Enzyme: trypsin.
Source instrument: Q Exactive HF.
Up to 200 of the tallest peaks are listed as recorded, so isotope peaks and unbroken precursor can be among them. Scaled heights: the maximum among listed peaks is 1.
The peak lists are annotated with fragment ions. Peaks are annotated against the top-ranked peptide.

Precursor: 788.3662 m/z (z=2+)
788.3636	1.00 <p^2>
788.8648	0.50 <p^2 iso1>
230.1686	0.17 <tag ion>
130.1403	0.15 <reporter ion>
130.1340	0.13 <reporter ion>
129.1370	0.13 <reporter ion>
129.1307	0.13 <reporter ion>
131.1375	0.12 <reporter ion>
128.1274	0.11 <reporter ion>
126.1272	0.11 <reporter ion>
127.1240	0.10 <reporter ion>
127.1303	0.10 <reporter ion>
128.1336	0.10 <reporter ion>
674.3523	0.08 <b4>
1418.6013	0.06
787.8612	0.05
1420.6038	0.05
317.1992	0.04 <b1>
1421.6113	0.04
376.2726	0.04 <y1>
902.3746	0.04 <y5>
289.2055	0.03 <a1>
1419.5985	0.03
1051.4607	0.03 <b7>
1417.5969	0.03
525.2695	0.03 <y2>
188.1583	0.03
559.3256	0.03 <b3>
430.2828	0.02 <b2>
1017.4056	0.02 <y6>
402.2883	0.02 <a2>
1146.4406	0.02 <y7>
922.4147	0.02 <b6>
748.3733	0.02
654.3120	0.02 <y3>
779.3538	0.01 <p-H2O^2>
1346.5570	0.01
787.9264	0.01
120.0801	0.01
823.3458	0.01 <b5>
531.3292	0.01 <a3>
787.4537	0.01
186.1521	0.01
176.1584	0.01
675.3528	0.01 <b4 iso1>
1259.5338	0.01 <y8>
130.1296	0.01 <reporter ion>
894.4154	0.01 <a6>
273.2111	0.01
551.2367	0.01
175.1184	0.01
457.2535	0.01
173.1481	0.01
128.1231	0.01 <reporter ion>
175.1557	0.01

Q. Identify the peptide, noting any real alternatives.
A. [TMT6plex]-SLEDC[Methylthio]VEC[Methylthio]K[TMT6plex] (very high, 99%)

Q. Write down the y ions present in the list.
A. y1, y2, y3, y5, y6, y7 and y8.

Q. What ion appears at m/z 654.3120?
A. Peak m/z 654.3120 -> y3: the last 3 residues (ECK), charge 1+.

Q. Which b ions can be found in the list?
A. b1, b2, b3, b4, b5, b6 and b7.

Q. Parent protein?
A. Rho GTPase-activating protein 35 (Arhgap35, Q91YM2, Mus musculus), residues 82 to 90 (not unique: other genes encoding it, 2).